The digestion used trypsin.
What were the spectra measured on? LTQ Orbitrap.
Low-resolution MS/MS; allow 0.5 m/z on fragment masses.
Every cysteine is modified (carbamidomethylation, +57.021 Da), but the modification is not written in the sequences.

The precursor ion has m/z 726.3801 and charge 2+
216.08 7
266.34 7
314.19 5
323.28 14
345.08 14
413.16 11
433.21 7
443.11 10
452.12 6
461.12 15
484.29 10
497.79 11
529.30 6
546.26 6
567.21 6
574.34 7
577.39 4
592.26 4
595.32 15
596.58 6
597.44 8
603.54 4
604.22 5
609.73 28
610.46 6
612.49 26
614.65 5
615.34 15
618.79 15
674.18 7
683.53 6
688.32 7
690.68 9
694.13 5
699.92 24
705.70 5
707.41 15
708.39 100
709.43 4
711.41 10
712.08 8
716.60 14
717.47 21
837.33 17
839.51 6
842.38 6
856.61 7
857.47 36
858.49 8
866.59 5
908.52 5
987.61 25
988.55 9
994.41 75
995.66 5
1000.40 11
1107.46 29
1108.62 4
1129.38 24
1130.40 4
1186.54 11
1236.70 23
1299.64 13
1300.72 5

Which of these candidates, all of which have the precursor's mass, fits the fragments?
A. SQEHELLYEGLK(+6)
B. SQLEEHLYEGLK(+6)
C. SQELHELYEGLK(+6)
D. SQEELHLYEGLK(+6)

Candidate C.

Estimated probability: 99%
Peak labels:
216.08 b2
266.34 y2
323.28 y3
345.08 b3
452.12 y4
497.79 y8²⁺
567.21 a5
577.39 b5-H2O
595.32 b5
597.44 y5-H2O
615.34 y5
618.79 y10²⁺
707.41 b6-NH3
711.41 y6-NH3
717.47 parent-H2O²⁺
837.33 b7
839.51 y7-H2O
857.47 y7
858.49 y7 iso1
994.41 y8
1000.40 b8
1107.46 y9
1108.62 y9 iso1
1129.38 b9
1130.40 b9 iso1
1186.54 b10
1236.70 y10
1299.64 b11
1300.72 b11 iso1